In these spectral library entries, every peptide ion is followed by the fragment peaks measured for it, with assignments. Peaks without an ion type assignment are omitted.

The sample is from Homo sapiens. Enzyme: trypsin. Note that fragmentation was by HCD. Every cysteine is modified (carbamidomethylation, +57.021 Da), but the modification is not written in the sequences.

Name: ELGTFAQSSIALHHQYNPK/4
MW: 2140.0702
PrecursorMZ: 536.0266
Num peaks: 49
110.072 14 immonium H
120.081 68 immonium F
129.103 16 y1-H2O
131.082 24 internal GT-CO
136.075 8 immonium Y
141.067 11 internal GT-H2O
147.113 8 y1
159.077 11 internal GT
173.129 10 internal SI-CO
191.119 18 internal FA-CO
200.103 13 internal AQ
201.124 7 internal SI
215.140 43 a2
219.113 12 internal FA
225.124 31 b2-H2O
226.155 14 y2-H2O
243.133 7 b2
244.166 54 y2
272.160 6 a3
288.133 20 internal GTF-H2O
306.146 8 internal GTF
341.182 10 y3-NH3
358.209 13 y3
359.193 7 internal SSIA
377.180 9 internal GTFA
383.193 32 b4-H2O
393.700 9 y6++
462.229 32 y7++
518.772 17 y8++
521.278 10 y4
530.263 20 b5-H2O
543.229 7 internal HQYN
548.273 10 b5
554.290 69 y9++
601.298 16 b6-H2O
610.832 39 y10++
649.331 17 y5
654.347 49 y11++
688.856 9 y12-H2O++
689.357 11 y12-NH3++
697.864 100 y12++
753.383 54 y13-NH3++
761.892 21 y13++
786.390 46 y6
797.412 30 y14++
797.914 32 y14++ isotope
923.451 30 y7
1036.536 13 y8
1107.576 11 y9
Estimated confidence: 0.99

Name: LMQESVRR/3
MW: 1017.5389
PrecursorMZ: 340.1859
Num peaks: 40
101.071 5 immonium Q
102.055 2 immonium E
104.053 29 immonium M
112.087 9 immonium R-NH3
157.108 2 y1-H2O
158.092 3 y1-NH3
159.113 3 internal SV-CO
175.119 37 y1
187.107 1 internal SV
217.136 22 a2
230.113 3 internal QE-CO
240.097 2 internal QE-H2O
245.131 1 b2
250.650 1 y4-NH3++
258.108 3 internal QE
259.163 15 y4++
260.106 10 internal MQ
314.192 11 y2-NH3
314.679 3 y5-H2O++
323.684 8 y5++
331.218 2 y2
343.208 2 internal SVR
378.708 17 y6-H2O++
379.200 32 y6-NH3++
387.713 57 y6++
389.148 2 internal MQE
413.261 4 y3-NH3
430.286 1 y3
444.228 3 y7-H2O++
444.722 3 y7-NH3++
453.233 100 y7++
472.250 3 internal ESVR
499.309 1 y4-H2O
500.292 16 y4-NH3
517.319 7 y4
628.350 2 y5-H2O
629.335 14 y5-NH3
646.362 8 y5
757.394 8 y6-NH3
774.421 2 y6
Estimated confidence: 0.99

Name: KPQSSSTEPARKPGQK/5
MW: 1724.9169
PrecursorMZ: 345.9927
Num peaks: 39
101.072 7 immonium Q
102.056 19 immonium E
129.103 27 y1-H2O
130.087 8 y1-NH3
147.077 9 internal SS-CO
147.113 10 y1
161.093 9 internal ST-CO
169.098 6 b3-NH3++
171.077 16 internal ST-H2O
175.072 5 internal SS
177.611 5 b3++
189.087 6 internal ST
198.158 9 a2
203.103 16 internal TE-CO
208.145 5 b2-H2O
209.129 30 b2-NH3
213.088 5 internal TE-H2O
226.119 7 internal PQ
226.156 42 b2
231.098 8 internal TE
294.516 14 y8+++
336.204 10 b3-H2O
337.188 6 b3-NH3
354.214 16 b3
392.744 3 y7++
423.236 10 b4-H2O
429.246 13 y4
432.757 13 y8-NH3++
441.246 4 b4
441.270 100 y8++
453.294 6 internal PARK
496.786 17 y9-H2O++
505.792 17 y9++
510.269 2 b5-H2O
547.312 3 y10-H2O++
556.316 16 y10++
599.831 6 y11++
607.368 3 internal PARKPG
881.535 7 y8
Estimated confidence: 0.99

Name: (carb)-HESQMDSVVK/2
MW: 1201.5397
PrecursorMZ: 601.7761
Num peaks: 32
84.045 10 immonium E-H2O
84.081 47 immonium K-NH3
101.071 11 immonium Q
102.055 7 immonium E
104.053 6 immonium M
110.072 100 immonium H
129.102 88 y1-H2O
130.086 45 y1-NH3
147.113 69 y1
153.077 42 a1
169.097 4 internal SV-H2O
181.072 33 b1
187.109 5 internal SV
216.098 12 internal SQ
228.170 8 y2-H2O
246.181 36 y2
310.114 11 b2
345.249 4 y3
397.147 4 b3
432.281 16 y4
508.177 11 b4-NH3
525.206 4 b4
547.305 7 y5
593.262 8 precursor-NH3++
639.215 4 b5-NH3
678.346 9 y6
754.244 8 b6-NH3
789.387 4 y7-NH3
840.289 4 b7-H2O
841.285 7 b7-NH3
893.438 16 y8
1022.484 10 y9
Estimated confidence: 0.99